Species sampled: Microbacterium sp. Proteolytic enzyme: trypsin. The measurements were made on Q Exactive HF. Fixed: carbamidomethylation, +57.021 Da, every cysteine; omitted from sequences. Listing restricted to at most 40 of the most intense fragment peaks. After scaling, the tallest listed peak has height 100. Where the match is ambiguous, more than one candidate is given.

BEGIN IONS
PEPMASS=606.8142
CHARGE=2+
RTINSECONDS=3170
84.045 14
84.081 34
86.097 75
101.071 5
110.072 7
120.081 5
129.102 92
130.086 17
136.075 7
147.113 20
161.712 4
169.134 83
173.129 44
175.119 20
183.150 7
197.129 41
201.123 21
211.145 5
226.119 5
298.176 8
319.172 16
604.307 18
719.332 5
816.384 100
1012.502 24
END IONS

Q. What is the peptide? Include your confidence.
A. SLPVPDGLDGSR - very high, 99%

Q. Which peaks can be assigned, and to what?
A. 816.384 = y8 | 169.134 = int. PV-CO | 86.097 = imm L/I | 173.129 = a2 | 197.129 = int. PV | 1012.502 = y10 | 201.123 = b2 | 175.119 = y1 | 604.307 = y6 | 319.172 = y3 | 298.176 = b3 | 183.150 = int. LP-CO | 719.332 = y7 | 211.145 = int. LP